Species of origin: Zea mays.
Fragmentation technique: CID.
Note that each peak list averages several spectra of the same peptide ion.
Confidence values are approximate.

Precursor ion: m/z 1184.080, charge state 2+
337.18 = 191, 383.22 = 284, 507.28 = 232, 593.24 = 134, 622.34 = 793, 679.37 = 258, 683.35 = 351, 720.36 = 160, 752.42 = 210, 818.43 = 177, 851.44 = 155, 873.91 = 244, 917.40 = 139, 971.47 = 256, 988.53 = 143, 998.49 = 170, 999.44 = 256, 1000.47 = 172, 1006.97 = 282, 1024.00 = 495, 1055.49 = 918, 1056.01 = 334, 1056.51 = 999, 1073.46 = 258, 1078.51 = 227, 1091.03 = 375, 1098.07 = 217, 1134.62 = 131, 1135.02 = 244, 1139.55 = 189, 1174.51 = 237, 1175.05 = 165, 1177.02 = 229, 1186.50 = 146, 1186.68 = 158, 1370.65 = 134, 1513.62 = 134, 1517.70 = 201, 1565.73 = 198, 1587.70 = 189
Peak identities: y4 at 507.28, y14 at 1587.70, y19++ at 1006.97, y20++ at 1055.49, b7 at 622.34, b8 at 679.37, b10 at 851.44, b11 at 998.49, b4-H2O at 337.18, prec-H2O++ at 1175.05, y20++ isotope at 1056.01
Call: VSAPPAVGTAM(ox)PSLDFDTSVFNK (confidence 90%)
Formula: C105H163N25O35S
Calculated monoisotopic mass: 2366.1464 Da
Backbone bonds with an ion: 8 of 22